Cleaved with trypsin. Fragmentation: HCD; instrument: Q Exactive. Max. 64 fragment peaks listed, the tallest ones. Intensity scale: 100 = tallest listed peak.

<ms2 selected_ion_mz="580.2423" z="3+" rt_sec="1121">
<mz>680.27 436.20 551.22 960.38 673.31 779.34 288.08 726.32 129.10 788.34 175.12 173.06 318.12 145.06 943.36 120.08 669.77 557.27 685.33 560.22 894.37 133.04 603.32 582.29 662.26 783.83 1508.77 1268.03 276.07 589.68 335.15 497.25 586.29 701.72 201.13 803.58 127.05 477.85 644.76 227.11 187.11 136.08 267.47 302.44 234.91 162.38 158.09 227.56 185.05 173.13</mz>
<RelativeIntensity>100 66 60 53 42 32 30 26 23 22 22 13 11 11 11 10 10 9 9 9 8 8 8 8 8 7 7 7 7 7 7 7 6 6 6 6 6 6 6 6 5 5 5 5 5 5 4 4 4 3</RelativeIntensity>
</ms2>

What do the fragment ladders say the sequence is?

Neutral mass 1737.705 Da (precursor m/z 580.2423, 3+).

The y series is read from the C-terminus and starts from water plus a proton (19.018):
y1 175.12: +156.10 = R
y2 335.15: +160.03 = C(+57.02)
y3 436.20: +101.05 = T
y4 551.22: +115.02 = D
y5 680.27: +129.05 = E
y6 779.34: +99.07 = V
y7 894.37: +115.03 = D
The gap from the last y ion to the whole peptide (MH+) is 844.34, which corresponds to a stretch of undetermined residues

b series, reading in from the N-terminus, initial value a proton (1.007):
b2 173.06: +172.05 = a gap that fits D + G (order open)
b3 288.08: +115.02 = D
b5 557.27: +269.19 = a gap that fits L/I + R (order open)
b6 685.33: +128.06 = Q
b8 960.38: +275.05 = a gap that fits C(+57.02) + D (order open)

Between the cleavages of b 685.33 and y 894.37, by the precursor mass: 160.02 = C(+57.02)

Putting the steps together: [172.05]D[269.19]QC[Carbamidomethyl]DVEDTC[Carbamidomethyl]R. This is not a full sequence.

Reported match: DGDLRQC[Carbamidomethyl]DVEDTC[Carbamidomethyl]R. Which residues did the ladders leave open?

The gap of 172.05 is DG, calculated 172.048.
The gap of 269.19 is LR, calculated 269.185.
Peptide mass: 1737.705 Da (calculated).

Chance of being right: 99%
Ions assigned: 175.12 = y1+, 335.15 = y2+, 436.20 = y3+, 551.22 = y4+, 680.27 = y5+, 779.34 = y6+, 894.37 = y7+, 669.77 = y10++, 726.32 = y11++, 783.83 = y12++, 173.06 = b2+, 288.08 = b3+, 557.27 = b5+, 685.33 = b6+, 960.38 = b8+, 158.09 = y1-NH3+, 318.12 = y2-NH3+, 662.26 = y5-H2O+, 943.36 = b8-NH3+, 145.06 = a2+, 276.07 = internal-C[Carbamidomethyl]D, 560.22 = internal-RQC[Carbamidomethyl]D, 133.04 = imm C(cam)